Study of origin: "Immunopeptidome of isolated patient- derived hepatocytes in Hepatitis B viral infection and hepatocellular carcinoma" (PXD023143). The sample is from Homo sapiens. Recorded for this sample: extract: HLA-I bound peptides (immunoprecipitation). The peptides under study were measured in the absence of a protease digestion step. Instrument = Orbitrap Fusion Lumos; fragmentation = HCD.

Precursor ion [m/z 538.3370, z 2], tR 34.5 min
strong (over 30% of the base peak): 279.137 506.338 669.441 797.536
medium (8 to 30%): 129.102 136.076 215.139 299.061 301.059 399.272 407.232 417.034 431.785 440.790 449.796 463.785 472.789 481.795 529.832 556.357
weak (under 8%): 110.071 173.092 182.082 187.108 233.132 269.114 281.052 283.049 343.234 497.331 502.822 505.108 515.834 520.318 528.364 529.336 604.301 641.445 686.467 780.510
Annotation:
  279.137 y2
  407.232 y3
  520.318 y4
  556.357 b5
  669.441 b6
  797.536 b7
  399.272 b7++
  472.789 b8++
  215.139 y2-CH4SO
  343.234 y3-CH4SO
  780.510 b7-NH3
  463.785 b8-H2O++
  528.364 a5
  641.445 a6
  506.338 parent-CH4SO++
  529.336 parent-H2O++
Putative peptide: KRSAILKM(+15.99)I - firm, 99%
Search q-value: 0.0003
Source protein: Allograft inflammatory factor 1 (AIF1, P55008)
Protein positions: 113-121
Neutral mass: 1074.659 Da